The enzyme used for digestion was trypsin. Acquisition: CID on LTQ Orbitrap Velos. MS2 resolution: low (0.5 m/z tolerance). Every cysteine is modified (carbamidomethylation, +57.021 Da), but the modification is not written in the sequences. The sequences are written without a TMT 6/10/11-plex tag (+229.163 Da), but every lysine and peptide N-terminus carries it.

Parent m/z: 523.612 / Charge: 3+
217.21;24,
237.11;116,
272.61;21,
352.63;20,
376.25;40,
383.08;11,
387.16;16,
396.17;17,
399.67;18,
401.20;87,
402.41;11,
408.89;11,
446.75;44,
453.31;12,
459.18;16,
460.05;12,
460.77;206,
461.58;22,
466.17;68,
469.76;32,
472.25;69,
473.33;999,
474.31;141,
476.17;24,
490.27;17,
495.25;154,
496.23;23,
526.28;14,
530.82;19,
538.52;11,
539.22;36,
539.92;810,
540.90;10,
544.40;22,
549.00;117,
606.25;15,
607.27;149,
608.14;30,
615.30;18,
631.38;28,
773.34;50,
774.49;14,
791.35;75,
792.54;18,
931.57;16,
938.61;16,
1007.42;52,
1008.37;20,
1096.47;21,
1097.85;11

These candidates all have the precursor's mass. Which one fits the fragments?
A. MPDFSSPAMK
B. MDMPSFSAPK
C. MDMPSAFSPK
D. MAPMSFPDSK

B (MDMPSFSAPK). Matched fragment ions of the b and y series: 1 for A, 11 for B, 7 for C and 1 for D.

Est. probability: 99%
Marked peaks: y(2)+ (473.33) | b(8)-H2O++ (539.92) | b(6)-H2O++ (460.77) | b(3)+ (607.27) | y(2)+ isotope (474.31) | b(8)++ (549.00) | y(2)++ (237.11) | b(5)+ (791.35) | b(7)-H2O+ (1007.42) | b(5)-H2O+ (773.34) | y(1)+ (376.25) | b(6)++ (469.76) | b(3)+ isotope (608.14) | y(4)+ (631.38) | b(2)+ (476.17) | y(3)+ (544.40) | b(8)+ (1096.47) | y(3)++ (272.61) | b(4)++ (352.63) | b(7)-H2O+ isotope (1008.37) | b(5)+ isotope (792.54) | b(5)-H2O+ isotope (774.49)